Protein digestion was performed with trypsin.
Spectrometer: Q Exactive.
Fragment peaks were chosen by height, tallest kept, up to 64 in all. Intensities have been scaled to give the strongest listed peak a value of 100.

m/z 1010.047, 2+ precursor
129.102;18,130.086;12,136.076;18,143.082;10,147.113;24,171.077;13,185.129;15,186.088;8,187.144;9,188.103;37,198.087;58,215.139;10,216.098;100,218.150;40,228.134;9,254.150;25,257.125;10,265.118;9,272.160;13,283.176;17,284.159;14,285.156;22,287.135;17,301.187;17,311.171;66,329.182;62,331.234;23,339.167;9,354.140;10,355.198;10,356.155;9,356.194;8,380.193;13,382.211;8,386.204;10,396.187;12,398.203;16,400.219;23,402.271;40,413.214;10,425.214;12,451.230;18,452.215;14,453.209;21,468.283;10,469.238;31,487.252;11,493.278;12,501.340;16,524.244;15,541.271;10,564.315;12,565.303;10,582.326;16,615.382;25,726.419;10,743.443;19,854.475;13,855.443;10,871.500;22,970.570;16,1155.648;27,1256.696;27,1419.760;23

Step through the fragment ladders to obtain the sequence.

The precursor, m/z 1010.047 with charge state 2+, has neutral mass 2018.079 Da.

y ions read from the C-terminal end; the starting point is water plus a proton (19.018):
y1 147.113: +128.095 = K
y2 218.150: +71.037 = A
y3 331.234: +113.084 = L/I
y4 402.271: +71.037 = A
y5 501.340: +99.069 = V
y6 615.382: +114.042 = N
y7 743.443: +128.061 = Q
y8 871.500: +128.057 = Q
y9 970.570: +99.070 = V
y11 1155.648: +185.078 = a gap that could be A + N, or G + Q
y12 1256.696: +101.048 = T
y13 1419.760: +163.064 = Y
Difference between MH+ and the last y ion: 599.33 = a gap that this step does not resolve

Beginning at a proton (1.007), read the b ions from the N-terminus:
b2 216.098: +215.091 = a gap that could be N + T, or Q + S
b3 329.182: +113.084 = L/I
b4 400.219: +71.037 = A
b5 487.252: +87.033 = S

From b 487.252, y 1419.760 and the neutral mass: 113.08 = L/I

The steps fix <gap 215.091>LASLYT<gap 185.078>VQQNVALAK, where a mass stands for residues that they leave open. I and L are not distinguished.

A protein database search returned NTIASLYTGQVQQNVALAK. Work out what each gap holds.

The gap of 215.091 is NT, calculated 215.091.
The gap of 185.078 is GQ, calculated 185.080.
Peptide mass: 2018.080 Da (calculated).

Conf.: 0.99
Matched peaks: y1-H2O 129.102 | y1-NH3 130.086 | immonium Y 136.076 | y1 147.113 | internal IA 185.129 | internal GQ 186.088 | internal TI-CO 187.144 | a2 188.103 | b2-H2O 198.087 | internal TI 215.139 | b2 216.098 | y2 218.150 | internal QV 228.134 | internal IAS-H2O 254.150 | internal QQ 257.125 | internal YT 265.118 | internal IAS 272.160 | internal GQV 285.156 | internal TGQ 287.135 | a3 301.187 | b3-H2O 311.171 | b3 329.182 | y3 331.234 | internal QVQ 356.194 | b4-H2O 382.211 | internal TGQV 386.204 | b4 400.219 | y4 402.271 | internal GQVQ 413.214 | b5-H2O 469.238 | b5 487.252 | y5 501.340 | b6-H2O 582.326 | y6 615.382 | y7-NH3 726.419 | y7 743.443 | y8-NH3 854.475 | y8 871.500 | y9 970.570 | y11 1155.648 | y12 1256.696 | y13 1419.760